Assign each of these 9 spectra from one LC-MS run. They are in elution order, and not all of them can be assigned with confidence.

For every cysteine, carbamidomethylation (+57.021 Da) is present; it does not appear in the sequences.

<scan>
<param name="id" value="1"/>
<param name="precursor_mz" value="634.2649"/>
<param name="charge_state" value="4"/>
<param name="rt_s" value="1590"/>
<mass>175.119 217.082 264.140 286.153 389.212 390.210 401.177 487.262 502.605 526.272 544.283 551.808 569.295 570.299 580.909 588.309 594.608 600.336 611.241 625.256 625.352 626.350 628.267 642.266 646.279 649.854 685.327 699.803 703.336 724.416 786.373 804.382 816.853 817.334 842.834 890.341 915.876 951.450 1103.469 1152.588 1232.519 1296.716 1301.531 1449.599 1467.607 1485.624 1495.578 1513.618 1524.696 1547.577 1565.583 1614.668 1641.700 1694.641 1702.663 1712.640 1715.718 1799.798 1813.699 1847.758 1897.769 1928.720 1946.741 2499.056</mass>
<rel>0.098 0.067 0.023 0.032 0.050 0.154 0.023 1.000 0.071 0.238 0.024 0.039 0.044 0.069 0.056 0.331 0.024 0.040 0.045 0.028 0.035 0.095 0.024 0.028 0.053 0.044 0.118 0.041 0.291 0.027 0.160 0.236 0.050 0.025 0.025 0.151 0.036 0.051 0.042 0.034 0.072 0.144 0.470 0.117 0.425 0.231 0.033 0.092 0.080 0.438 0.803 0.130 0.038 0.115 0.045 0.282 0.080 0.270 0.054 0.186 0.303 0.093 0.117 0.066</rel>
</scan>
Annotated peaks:
175.119: y1 +R
390.210: y3 +SQ
487.262: y4 +P
588.309: y5 +T
703.336: y6 +D
804.382: y7 +T
951.450: y8 +F
286.153: b2 +ER
401.177: b3 +D
646.279: b6 +SGT
890.341: b8 +ED
1103.469: b10 +GR
1232.519: b11 +E
611.241: b16+++
1946.741: b17 +D
570.299: y5-H2O
685.327: y6-H2O
786.373: y7-H2O
628.267: b6-H2O
1301.531: b12-H3PO4
699.803: b13-H3PO4++
1485.624: b14-H3PO4
1565.583: b14-H2O
1712.640: b15-H2O
816.853: b15-H3PO4++
1813.699: b16-H2O
1928.720: b17-H2O
217.082: internal TD
Leading candidate: ERDSGTEDGRES(ph)PSFTDTPSQR (prob. 0.90) / ERDSGTEDGRESPS(ph)FTDTPSQR (prob. 0.05)
The fragments leave the site open.
Monoisotopic mass: 2533.0354 Da | Neutral mass: 2533.030 Da

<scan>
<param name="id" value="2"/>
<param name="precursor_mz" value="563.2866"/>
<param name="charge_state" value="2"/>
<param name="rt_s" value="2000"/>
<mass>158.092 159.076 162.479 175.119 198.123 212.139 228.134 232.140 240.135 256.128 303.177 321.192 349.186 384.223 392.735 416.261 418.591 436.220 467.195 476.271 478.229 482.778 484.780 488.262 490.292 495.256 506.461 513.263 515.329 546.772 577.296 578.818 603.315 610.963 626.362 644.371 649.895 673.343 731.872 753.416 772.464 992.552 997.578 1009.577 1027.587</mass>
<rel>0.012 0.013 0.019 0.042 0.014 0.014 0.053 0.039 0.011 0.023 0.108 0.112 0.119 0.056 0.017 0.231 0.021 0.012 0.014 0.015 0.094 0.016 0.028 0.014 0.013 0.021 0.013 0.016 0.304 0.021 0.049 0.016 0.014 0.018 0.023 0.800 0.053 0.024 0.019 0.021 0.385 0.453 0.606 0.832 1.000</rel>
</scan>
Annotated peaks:
175.119: y1 +R
232.140: y2 +G
303.177: y3 +A
416.261: y4 +L
515.329: y5 +V
644.371: y6 +E
772.464: y7 +K
158.092: y1-NH3
626.362: y6-H2O
256.128: b3-H3PO4
384.223: b4-H3PO4
513.263: b5-H3PO4
Leading candidate: S(ph)SVKEVLAGR (prob. 0.70) / SS(ph)VKEVLAGR (prob. 0.30)
The fragments leave the site open.
Neutral mass: 1124.559 Da

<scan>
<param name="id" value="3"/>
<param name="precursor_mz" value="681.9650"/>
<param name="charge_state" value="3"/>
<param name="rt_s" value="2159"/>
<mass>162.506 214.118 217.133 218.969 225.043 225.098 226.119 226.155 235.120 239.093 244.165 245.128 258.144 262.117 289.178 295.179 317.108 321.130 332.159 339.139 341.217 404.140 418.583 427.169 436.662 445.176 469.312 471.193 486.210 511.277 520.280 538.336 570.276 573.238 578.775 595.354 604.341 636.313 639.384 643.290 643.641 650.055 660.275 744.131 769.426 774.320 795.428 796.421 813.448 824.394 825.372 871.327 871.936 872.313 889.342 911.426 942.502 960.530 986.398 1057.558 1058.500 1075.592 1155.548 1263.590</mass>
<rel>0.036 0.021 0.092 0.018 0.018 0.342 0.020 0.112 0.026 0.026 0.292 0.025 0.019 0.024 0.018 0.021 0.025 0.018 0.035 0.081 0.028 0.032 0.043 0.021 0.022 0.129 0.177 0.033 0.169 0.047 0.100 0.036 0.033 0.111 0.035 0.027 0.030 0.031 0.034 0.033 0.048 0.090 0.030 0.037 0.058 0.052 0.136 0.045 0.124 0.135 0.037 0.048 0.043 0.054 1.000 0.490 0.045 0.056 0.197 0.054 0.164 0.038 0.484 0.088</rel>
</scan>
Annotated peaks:
244.165: y2 +PK
469.312: y4 +PK
636.313: y5 +S(ph)
824.394: y7 +ST
911.426: y8 +S
1058.500: y9 +F
1155.548: y10 +P
225.098: b2 +SH
339.139: b3 +N
486.210: b4 +F
573.238: b5 +S
660.275: b6 +S
774.320: b7 +N
889.342: b8 +D
445.176: b8++
986.398: b9 +P
226.155: y2-H2O
538.336: y5-H3PO4
639.384: y6-H3PO4
813.448: y8-H3PO4
960.530: y9-H3PO4
1057.558: y10-H3PO4
321.130: b3-H2O
871.327: b8-H2O
872.313: b8-NH3
436.662: b8-NH3++
217.133: internal PF-CO
245.128: internal PF
262.117: internal NF
317.108: internal SND
332.159: internal PFS
404.140: internal SSND
Leading candidate: SHNFSSNDPFSSTS(ph)PKPK (prob. 0.98)
Monoisotopic mass: 2042.8735 Da | Neutral mass: 2042.873 Da

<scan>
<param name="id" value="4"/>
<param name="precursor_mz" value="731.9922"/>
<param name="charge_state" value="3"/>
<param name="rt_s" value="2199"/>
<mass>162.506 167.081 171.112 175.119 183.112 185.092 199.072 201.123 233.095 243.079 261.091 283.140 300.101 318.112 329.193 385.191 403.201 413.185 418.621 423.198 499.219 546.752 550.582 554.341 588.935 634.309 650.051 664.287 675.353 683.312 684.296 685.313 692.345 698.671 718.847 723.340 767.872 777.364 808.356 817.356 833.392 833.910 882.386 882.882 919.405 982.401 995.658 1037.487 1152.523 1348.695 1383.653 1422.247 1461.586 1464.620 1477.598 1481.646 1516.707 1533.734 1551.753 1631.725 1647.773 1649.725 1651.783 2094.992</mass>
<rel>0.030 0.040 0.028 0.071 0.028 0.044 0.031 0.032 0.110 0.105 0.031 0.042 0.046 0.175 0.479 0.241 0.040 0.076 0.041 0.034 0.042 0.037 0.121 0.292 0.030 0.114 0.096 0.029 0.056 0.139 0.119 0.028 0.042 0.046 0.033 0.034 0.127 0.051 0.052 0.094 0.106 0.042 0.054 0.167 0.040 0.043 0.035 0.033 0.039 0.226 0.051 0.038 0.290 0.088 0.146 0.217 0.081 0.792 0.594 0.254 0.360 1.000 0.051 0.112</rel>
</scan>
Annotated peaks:
175.119: y1 +R
329.193: y3 +PG
554.341: y5 +PK
1037.487: y9
684.296: y12++ +TDN
1481.646: y13 +N
1649.725: y15 +PA
882.386: y16++ +N
261.091: b2 +EM
318.112: b3 +G
919.405: y8-NH3
1383.653: y13-H3PO4
1464.620: y13-NH3
1551.753: y15-H3PO4
1631.725: y15-H2O
833.392: y16-H3PO4++
243.079: b2-H2O
300.101: b3-H2O
413.185: b4-H2O
233.095: a2
171.112: internal GI
283.140: internal NPA
Leading candidate: EMGINPANTDNTQSS(ph)PKPGR (prob. 0.75) / EMGINPANTDNTQS(ph)SPKPGR (prob. 0.20)
The fragments leave the site open.
Neutral mass: 2192.955 Da

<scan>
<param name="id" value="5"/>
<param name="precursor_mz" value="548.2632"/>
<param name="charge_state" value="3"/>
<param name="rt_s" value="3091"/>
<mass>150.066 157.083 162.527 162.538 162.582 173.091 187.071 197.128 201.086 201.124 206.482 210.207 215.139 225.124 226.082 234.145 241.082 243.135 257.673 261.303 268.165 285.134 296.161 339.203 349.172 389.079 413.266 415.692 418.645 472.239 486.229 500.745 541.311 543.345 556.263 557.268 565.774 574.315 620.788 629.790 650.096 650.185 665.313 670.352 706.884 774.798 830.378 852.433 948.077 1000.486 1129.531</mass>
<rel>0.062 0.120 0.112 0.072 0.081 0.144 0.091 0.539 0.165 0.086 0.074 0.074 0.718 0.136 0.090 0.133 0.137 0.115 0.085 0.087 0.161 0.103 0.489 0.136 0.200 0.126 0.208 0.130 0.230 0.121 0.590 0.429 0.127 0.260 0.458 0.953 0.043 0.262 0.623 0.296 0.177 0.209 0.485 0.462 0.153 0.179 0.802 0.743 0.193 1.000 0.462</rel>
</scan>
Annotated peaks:
349.172: y3 +SDK
486.229: y4 +H
557.268: y5 +A
670.352: y6 +I
830.378: y7 +C
415.692: y7++
472.239: y8++ +L
1000.486: y9 +G
500.745: y9++
1129.531: y10 +E
629.790: y11++ +E
665.313: y12++ +A
243.135: b2 +EL
556.263: y10-H2O++
620.788: y11-H2O++
225.124: b2-H2O
296.161: b3-H2O
215.139: a2
173.091: internal AE-CO
187.071: internal EG
201.086: internal AE
Leading candidate: ELAAEEGLCIAHSDK (prob. 0.99)
Monoisotopic mass: 1641.7668 Da | Neutral mass: 1641.768 Da

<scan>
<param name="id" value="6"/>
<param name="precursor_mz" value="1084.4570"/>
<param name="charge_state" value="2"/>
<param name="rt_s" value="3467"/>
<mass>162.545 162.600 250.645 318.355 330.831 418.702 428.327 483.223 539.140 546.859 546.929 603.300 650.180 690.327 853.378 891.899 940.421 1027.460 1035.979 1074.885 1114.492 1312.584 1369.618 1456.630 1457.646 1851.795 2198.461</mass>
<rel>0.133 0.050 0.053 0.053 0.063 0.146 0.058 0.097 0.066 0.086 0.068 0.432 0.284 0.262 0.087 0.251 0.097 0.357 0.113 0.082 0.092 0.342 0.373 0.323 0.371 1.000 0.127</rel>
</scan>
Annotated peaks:
603.300: y5
690.327: y6 +S
853.378: y7 +Y
940.421: y8 +S
1027.460: y9 +S
1114.492: y10 +S
1312.584: y12 +PT
1369.618: y13 +G
1456.630: y14 +S
891.899: y17++ +PTQ
1851.795: y18-H3PO4
Leading candidate: FAS(ph)PTQSGPTSSSYSPTEEK (prob. 0.98)
Monoisotopic mass: 2166.8994 Da | Neutral mass: 2166.899 Da

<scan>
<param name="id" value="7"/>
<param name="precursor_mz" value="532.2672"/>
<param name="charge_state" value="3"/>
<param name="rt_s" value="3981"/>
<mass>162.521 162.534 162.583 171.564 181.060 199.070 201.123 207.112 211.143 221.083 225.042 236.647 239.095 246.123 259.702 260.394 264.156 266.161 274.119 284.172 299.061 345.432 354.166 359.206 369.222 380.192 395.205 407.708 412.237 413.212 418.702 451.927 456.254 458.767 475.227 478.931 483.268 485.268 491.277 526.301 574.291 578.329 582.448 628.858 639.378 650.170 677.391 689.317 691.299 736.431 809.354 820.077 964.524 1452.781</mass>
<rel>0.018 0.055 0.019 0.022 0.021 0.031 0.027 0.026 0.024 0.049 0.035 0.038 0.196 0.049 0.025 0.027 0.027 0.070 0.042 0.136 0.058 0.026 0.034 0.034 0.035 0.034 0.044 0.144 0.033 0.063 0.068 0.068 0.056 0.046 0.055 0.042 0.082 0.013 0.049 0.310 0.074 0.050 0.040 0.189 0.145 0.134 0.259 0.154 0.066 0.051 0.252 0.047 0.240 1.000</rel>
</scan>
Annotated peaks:
284.172: y2 +HK
413.212: y3 +E
207.112: y3++
526.301: y4 +L
639.378: y5 +L
736.431: y6 +P
412.237: y7++ +S
266.161: y2-H2O
395.205: y3-H2O
Leading candidate: TS(ph)FIKDSPLLEHK (prob. 0.45) / T(ph)SFIKDSPLLEHK (prob. 0.30) / TSFIKDS(ph)PLLEHK (prob. 0.25)
The fragments leave the site open.
Neutral mass: 1593.780 Da

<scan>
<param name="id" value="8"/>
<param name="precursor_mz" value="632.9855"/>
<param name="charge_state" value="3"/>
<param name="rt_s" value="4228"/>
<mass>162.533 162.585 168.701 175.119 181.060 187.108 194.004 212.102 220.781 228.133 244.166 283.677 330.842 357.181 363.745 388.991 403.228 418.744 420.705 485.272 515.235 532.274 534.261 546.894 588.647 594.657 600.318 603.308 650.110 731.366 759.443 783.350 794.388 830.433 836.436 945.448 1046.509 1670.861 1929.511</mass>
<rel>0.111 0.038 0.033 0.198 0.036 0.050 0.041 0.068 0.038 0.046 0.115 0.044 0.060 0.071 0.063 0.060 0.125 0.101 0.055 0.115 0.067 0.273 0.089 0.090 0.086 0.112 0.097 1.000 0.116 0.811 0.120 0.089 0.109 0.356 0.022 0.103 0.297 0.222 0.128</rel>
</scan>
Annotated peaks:
175.119: y1 +R
403.228: y3 +LD
532.274: y4 +E
603.308: y5 +A
731.366: y6 +Q
830.433: y7 +V
1046.509: y9 +TD
534.261: b10++
357.181: y6-H2O++
1670.861: y16-H3PO4
485.272: b10-H3PO4++
600.318: parent-H3PO4+++
228.133: internal VQ
Leading candidate: KS(ph)GSKLGLTDVQAELDR (prob. 0.50) / KSGS(ph)KLGLTDVQAELDR (prob. 0.45)
The fragments leave the site open.
Neutral mass: 1895.935 Da

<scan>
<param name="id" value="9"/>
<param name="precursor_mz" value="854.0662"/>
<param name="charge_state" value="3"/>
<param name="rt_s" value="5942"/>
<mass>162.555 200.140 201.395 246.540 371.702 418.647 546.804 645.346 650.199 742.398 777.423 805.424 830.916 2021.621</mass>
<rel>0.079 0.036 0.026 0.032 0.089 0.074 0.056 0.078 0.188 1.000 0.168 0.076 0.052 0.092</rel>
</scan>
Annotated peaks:
645.346: y6
742.398: y7 +P
371.702: y7++
200.140: b2 +AK
777.423: b8
Leading candidate: AKPSPPQAPQFS(ph)CDQVPGGAWVR (prob. 0.55)
Neutral mass: 2559.177 Da

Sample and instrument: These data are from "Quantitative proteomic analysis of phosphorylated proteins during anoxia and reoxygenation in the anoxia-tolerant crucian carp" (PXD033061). Sample: Carassius carassius. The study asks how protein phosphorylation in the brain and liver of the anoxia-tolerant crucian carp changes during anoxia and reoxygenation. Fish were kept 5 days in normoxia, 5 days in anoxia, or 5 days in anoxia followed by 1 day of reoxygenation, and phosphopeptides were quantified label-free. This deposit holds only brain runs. The protein sample was treated with trypsin for digestion. The experiment used Q Exactive as its mass spectrometer.